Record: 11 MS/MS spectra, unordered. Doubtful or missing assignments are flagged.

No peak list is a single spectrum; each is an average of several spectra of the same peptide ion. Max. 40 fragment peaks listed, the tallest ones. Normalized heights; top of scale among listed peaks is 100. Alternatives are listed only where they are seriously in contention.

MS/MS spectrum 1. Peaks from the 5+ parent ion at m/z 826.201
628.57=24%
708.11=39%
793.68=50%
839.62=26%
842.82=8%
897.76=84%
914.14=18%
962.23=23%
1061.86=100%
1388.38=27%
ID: TS(ph)SYNKHNINNPEDVVLLSQEHINTYNIIYKEEK (prob. 15%); TSS(ph)YNKHNINNPEDVVLLSQEHINTYNIIYKEEK (prob. 15%); T(ph)SSYNKHNINNPEDVVLLSQEHINTYNIIYKEEK (prob. 10%); TSSYNKHNINNPEDVVLLS(ph)QEHINTYNIIYKEEK (prob. 5%); another sequence or form (prob. 55%)
Fragment matches (best match):
628.57=24% = b11-H3PO4++
708.11=39% = y11++ or y17+++
793.68=50% = ?
839.62=26% = ?
842.82=8% = ?
897.76=84% = ?
914.14=18% = ?
962.23=23% = ?
1061.86=100% = y17++
1388.38=27% = ?

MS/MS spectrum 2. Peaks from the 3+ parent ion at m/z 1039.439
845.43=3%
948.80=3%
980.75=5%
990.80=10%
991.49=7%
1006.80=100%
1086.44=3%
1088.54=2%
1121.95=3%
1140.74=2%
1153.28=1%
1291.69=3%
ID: KKT(ph)TDETENNNVENNEANGDSNANAASGK (prob. 15%); KKTT(ph)DETENNNVENNEANGDSNANAASGK (prob. 15%); KKTTDET(ph)ENNNVENNEANGDSNANAASGK (prob. 15%); KKTTDETENNNVENNEANGDSNANAAS(ph)GK (prob. 10%); another sequence or form (prob. 45%)
Fragment matches (best match):
845.43=3% = ?
948.80=3% = ?
980.75=5% = ?
990.80=10% = b28+++ or y28-H2O+++
991.49=7% = y11+
1006.80=100% = prec-H3PO4+++
1086.44=3% = ?
1088.54=2% = ?
1121.95=3% = ?
1140.74=2% = ?
1153.28=1% = ?
1291.69=3% = ?

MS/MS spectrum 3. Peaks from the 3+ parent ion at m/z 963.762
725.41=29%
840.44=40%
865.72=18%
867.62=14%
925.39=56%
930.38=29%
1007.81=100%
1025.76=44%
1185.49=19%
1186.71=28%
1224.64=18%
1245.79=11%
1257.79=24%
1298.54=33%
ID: C(pyrocam)VDC(cam)DNEPVLLHTEATVIDWYDNK (prob. 90%)
Calculated monoisotopic mass: 2888.2633 Da; Bonds covered: 7 of 23; Order not fixed by the main ion series: C1-C4, D5-E7, P8-L10, H12-E14, A15-I18, W20-K24
Fragment matches:
725.41=29% = y5+
840.44=40% = y6+
865.72=18% = ?
867.62=14% = ?
925.39=56% = ?
930.38=29% = ?
1007.81=100% = y17++
1025.76=44% = b18++
1185.49=19% = b10+
1186.71=28% = y20++
1224.64=18% = y10+
1245.79=11% = ?
1257.79=24% = b21++ or y21-H2O++
1298.54=33% = b11+

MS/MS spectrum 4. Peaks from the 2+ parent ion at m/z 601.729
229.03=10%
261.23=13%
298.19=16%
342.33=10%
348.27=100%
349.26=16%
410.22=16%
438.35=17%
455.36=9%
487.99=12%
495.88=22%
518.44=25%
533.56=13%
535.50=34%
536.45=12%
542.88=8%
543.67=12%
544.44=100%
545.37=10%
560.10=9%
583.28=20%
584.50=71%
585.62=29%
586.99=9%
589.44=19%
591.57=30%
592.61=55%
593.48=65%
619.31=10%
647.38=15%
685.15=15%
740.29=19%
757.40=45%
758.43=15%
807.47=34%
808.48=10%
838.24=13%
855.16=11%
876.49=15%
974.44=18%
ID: NNS(ph)C(cam)EGISNK (prob. 99%)
Molecular formula: C42H72N15O22PS; Calculated monoisotopic mass: 1201.4435 Da; Bonds covered: 6 of 9; Order not fixed by the main ion series: G6-I7, N9-K10
Fragment matches:
229.03=10% = b2+
261.23=13% = y2+
298.19=16% = b3-H3PO4+
342.33=10% = ?
348.27=100% = y3+
349.26=16% = ?
410.22=16% = ?
438.35=17% = ?
455.36=9% = ?
487.99=12% = y8++
495.88=22% = y9-H3PO4++
518.44=25% = y5+
533.56=13% = ?
535.50=34% = ?
536.45=12% = ?
542.88=8% = ?
543.67=12% = ?
544.44=100% = ?
545.37=10% = ?
560.10=9% = ?
583.28=20% = ?
584.50=71% = ?
585.62=29% = ?
586.99=9% = ?
589.44=19% = ?
591.57=30% = ?
592.61=55% = prec-H2O++
593.48=65% = ?
619.31=10% = ?
647.38=15% = y6+
685.15=15% = b5+
740.29=19% = ?
757.40=45% = b7-H3PO4+
758.43=15% = b7-H3PO4+ M+1
807.47=34% = y7+
808.48=10% = y7+ M+1
838.24=13% = b7-NH3+
855.16=11% = ?
876.49=15% = y8-H3PO4+
974.44=18% = y8+

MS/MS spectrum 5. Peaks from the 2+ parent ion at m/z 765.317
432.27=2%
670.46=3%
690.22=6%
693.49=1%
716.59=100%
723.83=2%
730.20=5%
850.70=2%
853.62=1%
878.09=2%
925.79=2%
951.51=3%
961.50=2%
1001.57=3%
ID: SSQEFS(ph)DASNHIK (prob. 30%); SSQEFSDAS(ph)NHIK (prob. 25%); another sequence or form (prob. 45%)
Fragment matches (best match):
432.27=2% = b4+
670.46=3% = ?
690.22=6% = ?
693.49=1% = ?
716.59=100% = prec-H3PO4++
723.83=2% = ?
730.20=5% = ?
850.70=2% = ?
853.62=1% = ?
878.09=2% = ?
925.79=2% = ?
951.51=3% = y8+
961.50=2% = ?
1001.57=3% = b9-H2O+

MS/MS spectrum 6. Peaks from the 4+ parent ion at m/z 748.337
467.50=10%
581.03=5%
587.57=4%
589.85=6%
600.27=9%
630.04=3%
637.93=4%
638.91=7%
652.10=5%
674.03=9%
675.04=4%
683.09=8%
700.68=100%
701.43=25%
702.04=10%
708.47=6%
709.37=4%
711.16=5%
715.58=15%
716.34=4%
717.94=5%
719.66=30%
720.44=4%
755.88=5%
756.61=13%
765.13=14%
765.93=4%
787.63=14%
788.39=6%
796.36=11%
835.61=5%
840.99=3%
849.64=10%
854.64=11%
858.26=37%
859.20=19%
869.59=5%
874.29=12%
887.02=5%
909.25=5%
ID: WKGYS(ph)DDENTWEPESNLIHLTTFK (prob. 60%); WKGY(ph)SDDENTWEPESNLIHLTTFK (prob. 15%); WKGYSDDENT(ph)WEPESNLIHLTTFK (prob. 10%)
Fragment matches (best match):
467.50=10% = y12+++
581.03=5% = ?
587.57=4% = ?
589.85=6% = b10-H3PO4++
600.27=9% = ?
630.04=3% = ?
637.93=4% = ?
638.91=7% = ?
652.10=5% = ?
674.03=9% = ?
675.04=4% = ?
683.09=8% = b11-H3PO4++
700.68=100% = y12++
701.43=25% = ?
702.04=10% = ?
708.47=6% = ?
709.37=4% = ?
711.16=5% = ?
715.58=15% = ?
716.34=4% = ?
717.94=5% = ?
719.66=30% = ?
720.44=4% = ?
755.88=5% = ?
756.61=13% = ?
765.13=14% = y13++
765.93=4% = ?
787.63=14% = ?
788.39=6% = ?
796.36=11% = ?
835.61=5% = ?
840.99=3% = ?
849.64=10% = ?
854.64=11% = ?
858.26=37% = y14++
859.20=19% = ?
869.59=5% = ?
874.29=12% = ?
887.02=5% = ?
909.25=5% = ?

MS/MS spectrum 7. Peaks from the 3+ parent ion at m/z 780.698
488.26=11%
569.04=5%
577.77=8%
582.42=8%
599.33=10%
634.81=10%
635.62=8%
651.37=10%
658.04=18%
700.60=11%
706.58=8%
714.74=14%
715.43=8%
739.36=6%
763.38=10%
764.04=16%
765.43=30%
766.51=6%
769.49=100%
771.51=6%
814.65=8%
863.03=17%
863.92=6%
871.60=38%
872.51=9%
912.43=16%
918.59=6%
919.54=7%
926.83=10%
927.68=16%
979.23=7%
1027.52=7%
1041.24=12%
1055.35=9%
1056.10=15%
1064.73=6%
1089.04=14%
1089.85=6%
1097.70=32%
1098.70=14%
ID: NVGNTINNNMNQNFNYNNIK (prob. 99%)
Molecular formula: C97H150N32O34S; Calculated monoisotopic mass: 2339.0713 Da; Bonds covered: 12 of 19; Order not fixed by the main ion series: N1-I6
Fragment matches:
488.26=11% = y4+
569.04=5% = ?
577.77=8% = y9++
582.42=8% = ?
599.33=10% = b6+
634.81=10% = y10++
635.62=8% = ?
651.37=10% = y5+
658.04=18% = b12++
700.60=11% = y11++
706.58=8% = ?
714.74=14% = b13++
715.43=8% = ?
739.36=6% = ?
763.38=10% = ?
764.04=16% = ?
765.43=30% = y6+
766.51=6% = y6+ M+1
769.49=100% = ?
771.51=6% = ?
814.65=8% = y13++
863.03=17% = ?
863.92=6% = ?
871.60=38% = y14++
872.51=9% = ?
912.43=16% = y7+
918.59=6% = ?
919.54=7% = ?
926.83=10% = b16++
927.68=16% = ?
979.23=7% = ?
1027.52=7% = ?
1041.24=12% = b18++
1055.35=9% = ?
1056.10=15% = ?
1064.73=6% = ?
1089.04=14% = ?
1089.85=6% = ?
1097.70=32% = b19++
1098.70=14% = ?

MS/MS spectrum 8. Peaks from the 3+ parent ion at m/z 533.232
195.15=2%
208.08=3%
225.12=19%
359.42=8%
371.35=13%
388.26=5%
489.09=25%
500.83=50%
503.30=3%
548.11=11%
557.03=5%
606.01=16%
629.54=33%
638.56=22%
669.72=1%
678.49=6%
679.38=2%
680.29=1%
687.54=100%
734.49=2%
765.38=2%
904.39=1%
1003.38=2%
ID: SHYDMNSS(ph)PKPVR (prob. 70%); SHYDMNS(ph)SPKPVR (prob. 15%)
Fragment matches (best match):
195.15=2% = ?
208.08=3% = ?
225.12=19% = b2+
359.42=8% = ?
371.35=13% = y3+
388.26=5% = b3+
489.09=25% = ?
500.83=50% = prec-H3PO4+++
503.30=3% = b4+
548.11=11% = y9++
557.03=5% = y10-H3PO4++
606.01=16% = y10++
629.54=33% = ?
638.56=22% = y11-H3PO4++
669.72=1% = ?
678.49=6% = y11-H2O++
679.38=2% = ?
680.29=1% = ?
687.54=100% = y11++
734.49=2% = ?
765.38=2% = ?
904.39=1% = b8-H3PO4+
1003.38=2% = ?

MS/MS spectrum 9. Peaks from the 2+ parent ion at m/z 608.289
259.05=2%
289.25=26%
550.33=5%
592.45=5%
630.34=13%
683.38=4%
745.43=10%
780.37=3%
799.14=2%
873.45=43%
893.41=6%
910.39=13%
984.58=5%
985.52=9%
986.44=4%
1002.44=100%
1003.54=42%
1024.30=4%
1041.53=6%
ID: NVEENNNLNR (prob. 99%)
Molecular formula: C47H78N18O20; Calculated monoisotopic mass: 1214.5640 Da; Bonds covered: 5 of 9; Order not fixed by the main ion series: N1-V2, E4-N5, N6-L8
Fragment matches:
259.05=2% = ?
289.25=26% = y2+
550.33=5% = ?
592.45=5% = ?
630.34=13% = y5+
683.38=4% = b6-NH3+
745.43=10% = ?
780.37=3% = ?
799.14=2% = ?
873.45=43% = y7+
893.41=6% = ?
910.39=13% = b8-NH3+
984.58=5% = y8-H2O+
985.52=9% = y8-NH3+
986.44=4% = y8-NH3+ M+1
1002.44=100% = y8+
1003.54=42% = y8+ M+1
1024.30=4% = ?
1041.53=6% = b9+

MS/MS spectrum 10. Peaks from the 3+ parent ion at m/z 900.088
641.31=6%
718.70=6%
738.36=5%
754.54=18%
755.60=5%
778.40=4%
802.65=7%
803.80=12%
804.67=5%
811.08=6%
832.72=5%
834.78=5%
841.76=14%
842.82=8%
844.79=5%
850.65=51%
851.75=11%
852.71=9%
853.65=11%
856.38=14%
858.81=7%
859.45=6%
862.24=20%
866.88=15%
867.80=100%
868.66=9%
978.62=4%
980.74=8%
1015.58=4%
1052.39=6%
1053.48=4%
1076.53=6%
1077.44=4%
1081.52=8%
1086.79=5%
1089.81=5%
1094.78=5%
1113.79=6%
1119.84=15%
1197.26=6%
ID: KINS(ph)FENYGENNNNIIIIDHEK (prob. 75%); KINSFENY(ph)GENNNNIIIIDHEK (prob. 15%)
Fragment matches (best match):
641.31=6% = y5+
718.70=6% = ?
738.36=5% = ?
754.54=18% = y6+
755.60=5% = y6+ M+1
778.40=4% = ?
802.65=7% = ?
803.80=12% = ?
804.67=5% = ?
811.08=6% = b14-H3PO4++
832.72=5% = ?
834.78=5% = ?
841.76=14% = ?
842.82=8% = ?
844.79=5% = ?
850.65=51% = y7-NH3+ or b14-H2O++
851.75=11% = ?
852.71=9% = ?
853.65=11% = ?
856.38=14% = ?
858.81=7% = ?
859.45=6% = ?
862.24=20% = ?
866.88=15% = ?
867.80=100% = prec-H3PO4+++
868.66=9% = ?
978.62=4% = b8-H3PO4+
980.74=8% = ?
1015.58=4% = ?
1052.39=6% = ?
1053.48=4% = ?
1076.53=6% = b8+
1077.44=4% = b8+ M+1
1081.52=8% = ?
1086.79=5% = ?
1089.81=5% = ?
1094.78=5% = ?
1113.79=6% = ?
1119.84=15% = ?
1197.26=6% = ?

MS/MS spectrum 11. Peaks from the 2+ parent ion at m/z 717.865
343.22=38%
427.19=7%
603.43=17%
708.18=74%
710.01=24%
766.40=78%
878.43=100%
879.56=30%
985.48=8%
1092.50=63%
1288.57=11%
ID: NDITLLGEFGNNK (prob. 90%)
Molecular formula: C62H99N17O22; Calculated monoisotopic mass: 1433.7151 Da; Bonds covered: 5 of 12; Order not fixed by the main ion series: N1-D2, T4-L5, L6-G7, E8-N12
Fragment matches:
343.22=38% = b3+
427.19=7% = b4-NH3+
603.43=17% = y11++
708.18=74% = y6+
710.01=24% = ?
766.40=78% = ?
878.43=100% = y8+
879.56=30% = y8+ M+1
985.48=8% = b9-H2O+
1092.50=63% = y10+
1288.57=11% = b12+

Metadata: The origin of the sample is Plasmodium falciparum. The data were collected using CID fragmentation. Expect fragment mass errors of up to 0.5 m/z.